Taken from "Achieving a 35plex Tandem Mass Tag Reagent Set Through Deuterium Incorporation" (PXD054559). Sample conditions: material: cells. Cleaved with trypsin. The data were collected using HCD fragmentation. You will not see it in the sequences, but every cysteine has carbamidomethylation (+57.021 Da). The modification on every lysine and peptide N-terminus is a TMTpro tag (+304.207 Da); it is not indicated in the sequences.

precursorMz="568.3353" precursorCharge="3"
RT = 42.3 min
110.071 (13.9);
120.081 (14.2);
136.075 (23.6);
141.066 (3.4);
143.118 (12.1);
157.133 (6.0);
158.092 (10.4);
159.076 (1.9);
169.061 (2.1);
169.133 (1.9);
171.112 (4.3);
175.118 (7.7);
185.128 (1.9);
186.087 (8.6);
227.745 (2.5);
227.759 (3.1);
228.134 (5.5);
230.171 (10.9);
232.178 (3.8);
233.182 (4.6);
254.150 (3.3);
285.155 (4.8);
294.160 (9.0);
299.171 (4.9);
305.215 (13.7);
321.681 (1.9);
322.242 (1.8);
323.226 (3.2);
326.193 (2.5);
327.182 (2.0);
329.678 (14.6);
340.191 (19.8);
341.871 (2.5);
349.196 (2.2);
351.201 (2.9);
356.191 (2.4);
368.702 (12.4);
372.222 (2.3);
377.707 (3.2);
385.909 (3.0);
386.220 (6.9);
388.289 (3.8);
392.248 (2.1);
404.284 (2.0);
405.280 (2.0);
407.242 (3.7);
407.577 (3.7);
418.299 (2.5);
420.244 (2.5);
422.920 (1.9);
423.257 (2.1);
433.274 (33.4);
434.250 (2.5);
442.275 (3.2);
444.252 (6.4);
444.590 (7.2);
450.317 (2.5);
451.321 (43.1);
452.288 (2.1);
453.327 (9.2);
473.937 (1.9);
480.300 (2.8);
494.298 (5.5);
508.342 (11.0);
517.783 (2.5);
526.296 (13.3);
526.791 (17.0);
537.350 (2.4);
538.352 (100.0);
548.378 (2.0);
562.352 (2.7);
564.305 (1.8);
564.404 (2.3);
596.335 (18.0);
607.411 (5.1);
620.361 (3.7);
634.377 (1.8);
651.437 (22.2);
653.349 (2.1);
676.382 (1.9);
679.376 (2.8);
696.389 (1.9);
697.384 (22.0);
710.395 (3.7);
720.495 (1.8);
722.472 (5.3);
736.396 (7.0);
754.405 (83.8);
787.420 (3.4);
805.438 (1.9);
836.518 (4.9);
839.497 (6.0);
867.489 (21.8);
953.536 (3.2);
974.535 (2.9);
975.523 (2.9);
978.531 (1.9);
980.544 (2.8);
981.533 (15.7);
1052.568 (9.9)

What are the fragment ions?
y1 +K	451.321
y2 +S	538.352
y3 +I	651.437
y4 +A	722.472
y5 +N	836.518
b1 +Q	433.274
b2 +Y	596.335
b3 +T	697.384
b4 +G	754.405
b5 +I	867.489
b6 +N	981.533
b7 +A	1052.568
b3-H2O	679.376
b4-H2O	736.396
a1	405.280
a5	839.497
a6	953.536
int(TG-H2O)	141.066
int(GI-CO)	143.118
int(AI-CO)	157.133
int(NA-CO)	158.092
int(TG)	159.076
int(GI)	171.112
int(AI)	185.128
int(NA)	186.087
int(IN)	228.134
int(GIN)	285.155
int(INA)	299.171
int(GINA)	356.191
imm Y	136.075
whole tag	305.215

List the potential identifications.
1) QYTGINAISK	0.99